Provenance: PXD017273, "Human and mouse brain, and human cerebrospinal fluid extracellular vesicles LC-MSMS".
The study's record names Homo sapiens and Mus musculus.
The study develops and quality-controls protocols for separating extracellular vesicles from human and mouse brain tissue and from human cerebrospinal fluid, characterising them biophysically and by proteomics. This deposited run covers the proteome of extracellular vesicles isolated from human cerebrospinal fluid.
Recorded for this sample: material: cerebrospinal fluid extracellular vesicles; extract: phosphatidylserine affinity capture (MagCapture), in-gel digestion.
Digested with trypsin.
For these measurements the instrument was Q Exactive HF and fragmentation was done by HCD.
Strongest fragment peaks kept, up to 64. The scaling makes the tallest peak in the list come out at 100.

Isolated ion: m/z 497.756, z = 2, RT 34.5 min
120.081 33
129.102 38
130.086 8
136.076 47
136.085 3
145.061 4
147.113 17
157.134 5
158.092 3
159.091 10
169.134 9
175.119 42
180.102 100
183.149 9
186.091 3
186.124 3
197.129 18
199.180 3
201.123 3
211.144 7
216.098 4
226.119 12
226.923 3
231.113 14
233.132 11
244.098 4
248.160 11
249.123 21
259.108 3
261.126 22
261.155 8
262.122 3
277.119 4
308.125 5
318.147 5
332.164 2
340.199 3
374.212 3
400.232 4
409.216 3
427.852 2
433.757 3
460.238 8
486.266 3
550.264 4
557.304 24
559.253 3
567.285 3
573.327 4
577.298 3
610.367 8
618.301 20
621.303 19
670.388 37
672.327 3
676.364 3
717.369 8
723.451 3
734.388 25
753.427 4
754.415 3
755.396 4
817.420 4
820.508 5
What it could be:
1. IM[Oxidation]IAM[Oxidation]LDR (0.95)
Theoretical neutral mass: 993.4987 Da | Intensity explained: 30% | Precursor neutral mass: 993.497 Da | Order not fixed by the main ion series: I1-M2, M5-D7
Fragment annotation:
120.081 33 none
129.102 38 none
130.086 8 none
136.076 47 none
136.085 3 none
145.061 4 none
147.113 17 none
157.134 5 none
158.092 3 y1-NH3
159.091 10 none
169.134 9 none
175.119 42 y1
180.102 100 none
183.149 9 none
186.091 3 none
186.124 3 none
197.129 18 b2-CH4SO
199.180 3 none
201.123 3 none
211.144 7 none
216.098 4 none
226.119 12 none
226.923 3 none
231.113 14 none
233.132 11 a2
244.098 4 none
248.160 11 none
249.123 21 none
259.108 3 none
261.126 22 b2
261.155 8 none
262.122 3 none
277.119 4 none
308.125 5 none
318.147 5 none
332.164 2 none
340.199 3 none
374.212 3 b3
400.232 4 none
409.216 3 none
427.852 2 none
433.757 3 none
460.238 8 none
486.266 3 y4-CH4SO
550.264 4 y4
557.304 24 y5-CH4SO
559.253 3 none
567.285 3 none
573.327 4 none
577.298 3 none
610.367 8 none
618.301 20 none
621.303 19 y5
670.388 37 y6-CH4SO
672.327 3 none
676.364 3 none
717.369 8 none
723.451 3 none
734.388 25 y6
753.427 4 none
754.415 3 none
755.396 4 none
817.420 4 y7-CH4SO
820.508 5 none